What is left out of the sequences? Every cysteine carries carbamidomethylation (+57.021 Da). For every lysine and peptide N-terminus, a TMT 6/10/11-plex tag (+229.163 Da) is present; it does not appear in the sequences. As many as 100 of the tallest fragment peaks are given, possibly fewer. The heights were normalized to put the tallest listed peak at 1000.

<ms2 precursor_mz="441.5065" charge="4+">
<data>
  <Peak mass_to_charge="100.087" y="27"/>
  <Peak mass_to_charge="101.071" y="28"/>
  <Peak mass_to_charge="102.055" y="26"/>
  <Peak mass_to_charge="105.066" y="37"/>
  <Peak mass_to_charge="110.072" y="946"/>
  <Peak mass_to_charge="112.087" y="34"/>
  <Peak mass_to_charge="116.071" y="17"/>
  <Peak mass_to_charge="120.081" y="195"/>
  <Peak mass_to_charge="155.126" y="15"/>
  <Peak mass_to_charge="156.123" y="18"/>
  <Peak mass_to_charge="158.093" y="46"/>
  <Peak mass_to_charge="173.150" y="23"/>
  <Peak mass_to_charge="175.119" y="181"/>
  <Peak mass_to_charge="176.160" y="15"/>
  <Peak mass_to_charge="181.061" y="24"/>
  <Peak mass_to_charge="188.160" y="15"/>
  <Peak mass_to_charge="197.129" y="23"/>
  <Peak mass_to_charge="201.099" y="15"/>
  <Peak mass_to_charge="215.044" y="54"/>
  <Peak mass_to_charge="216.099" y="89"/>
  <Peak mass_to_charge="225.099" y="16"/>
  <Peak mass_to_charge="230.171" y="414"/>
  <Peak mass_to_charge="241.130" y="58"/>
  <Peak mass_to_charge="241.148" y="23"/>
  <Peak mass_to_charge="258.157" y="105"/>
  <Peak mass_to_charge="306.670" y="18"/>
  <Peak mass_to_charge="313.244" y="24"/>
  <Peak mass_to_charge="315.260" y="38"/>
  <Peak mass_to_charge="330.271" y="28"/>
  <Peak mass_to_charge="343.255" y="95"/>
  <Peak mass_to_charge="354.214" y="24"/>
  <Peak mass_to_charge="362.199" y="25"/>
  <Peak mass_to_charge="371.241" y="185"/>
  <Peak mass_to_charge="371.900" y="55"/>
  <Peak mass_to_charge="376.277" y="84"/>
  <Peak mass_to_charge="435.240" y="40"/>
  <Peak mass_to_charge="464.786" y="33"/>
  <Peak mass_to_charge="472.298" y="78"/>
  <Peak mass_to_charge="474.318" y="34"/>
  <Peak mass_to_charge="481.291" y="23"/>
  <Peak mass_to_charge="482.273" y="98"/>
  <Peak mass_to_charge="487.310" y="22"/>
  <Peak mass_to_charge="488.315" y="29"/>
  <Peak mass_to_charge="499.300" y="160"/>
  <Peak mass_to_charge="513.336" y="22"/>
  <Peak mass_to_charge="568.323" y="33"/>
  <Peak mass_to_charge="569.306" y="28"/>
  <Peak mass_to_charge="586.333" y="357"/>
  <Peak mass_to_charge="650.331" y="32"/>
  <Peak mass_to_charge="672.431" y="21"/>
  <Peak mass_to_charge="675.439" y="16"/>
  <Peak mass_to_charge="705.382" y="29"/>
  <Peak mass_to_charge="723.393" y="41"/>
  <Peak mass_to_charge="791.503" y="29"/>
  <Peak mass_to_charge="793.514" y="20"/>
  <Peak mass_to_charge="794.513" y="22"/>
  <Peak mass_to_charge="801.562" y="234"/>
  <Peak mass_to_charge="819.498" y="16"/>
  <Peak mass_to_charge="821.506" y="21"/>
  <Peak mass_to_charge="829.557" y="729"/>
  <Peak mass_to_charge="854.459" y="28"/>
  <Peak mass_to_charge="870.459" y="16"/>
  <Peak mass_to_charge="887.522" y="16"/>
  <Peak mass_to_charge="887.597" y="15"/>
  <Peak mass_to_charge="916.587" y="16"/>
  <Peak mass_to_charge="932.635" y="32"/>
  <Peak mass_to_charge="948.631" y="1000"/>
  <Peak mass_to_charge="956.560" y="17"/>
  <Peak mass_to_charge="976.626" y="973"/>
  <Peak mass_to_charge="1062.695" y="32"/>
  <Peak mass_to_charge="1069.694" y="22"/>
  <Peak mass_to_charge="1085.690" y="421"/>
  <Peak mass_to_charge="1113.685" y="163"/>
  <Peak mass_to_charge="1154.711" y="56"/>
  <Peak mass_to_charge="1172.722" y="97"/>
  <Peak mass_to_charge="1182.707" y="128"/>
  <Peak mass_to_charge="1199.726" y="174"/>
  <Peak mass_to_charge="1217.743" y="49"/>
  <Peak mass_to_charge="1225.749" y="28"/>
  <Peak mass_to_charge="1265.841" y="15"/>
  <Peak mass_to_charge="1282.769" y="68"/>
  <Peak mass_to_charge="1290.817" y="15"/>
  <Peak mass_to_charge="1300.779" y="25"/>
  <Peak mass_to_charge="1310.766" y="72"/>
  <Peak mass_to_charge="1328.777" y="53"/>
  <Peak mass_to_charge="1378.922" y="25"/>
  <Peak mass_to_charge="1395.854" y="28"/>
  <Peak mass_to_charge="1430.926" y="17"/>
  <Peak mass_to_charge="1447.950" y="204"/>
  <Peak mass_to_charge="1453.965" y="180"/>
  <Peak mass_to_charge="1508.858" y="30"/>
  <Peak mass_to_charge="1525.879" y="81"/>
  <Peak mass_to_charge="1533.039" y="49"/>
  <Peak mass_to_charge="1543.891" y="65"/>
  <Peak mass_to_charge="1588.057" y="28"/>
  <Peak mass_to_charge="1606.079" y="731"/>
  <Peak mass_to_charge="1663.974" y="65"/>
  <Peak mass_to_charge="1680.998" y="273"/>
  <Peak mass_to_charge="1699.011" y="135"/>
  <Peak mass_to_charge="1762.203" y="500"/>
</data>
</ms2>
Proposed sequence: IEKFHSQLM(+15.99)R
Certainty: almost certain
Mods: oxidation on M9
Calculated mass: 1761.9966 Da
Error: +0.2 ppm
Protein: Signal recognition particle 9 kDa protein (SRP9, P49458)
Location: 62-71
Species: Homo sapiens
Residues whose order the peaks leave open: S6-Q7
Annotation: 101.071 [immonium Q] | 102.055 [immonium E] | 110.072 [immonium H] | 112.087 [immonium R-NH3] | 120.081 [immonium F] | 158.093 [y1-NH3] | 175.119 [y1] | 230.171 [tag ion] | 258.157 [y2-CH4SO] | 315.260 [a1] | 343.255 [b1] | 371.241 [y3-CH4SO] | 371.900 [b5(3+)] | 435.240 [y3] | 472.298 [b2] | 481.291 [b8(3+)] | 499.300 [y4-CH4SO] | 586.333 [y5-CH4SO] | 650.331 [y5] | 723.393 [y6-CH4SO] | 801.562 [a3] | 829.557 [b3] | 870.459 [y7-CH4SO] | 948.631 [a4] | 976.626 [b4] | 1085.690 [a5] | 1113.685 [b5] | 1182.707 [b6-H2O] | 1300.779 [a7] | 1310.766 [b7-H2O] | 1328.777 [b7]

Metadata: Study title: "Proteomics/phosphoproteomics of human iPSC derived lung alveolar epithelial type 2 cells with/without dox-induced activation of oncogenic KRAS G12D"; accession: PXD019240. Species sampled: Homo sapiens. The sample: strain: iPSC line with NKX2-1 GFP and SFTPC tdTomato reporters; material: iPSC-derived alveolar epithelial type 2 cells; genotype: doxycycline-inducible KRAS G12D in AAVS1; extract: whole proteome; tmt mix: doxycycline vs vehicle. The protease here was trypsin. Acquired on Q Exactive HF-X. Note that fragments of known charge are reported as if singly charged.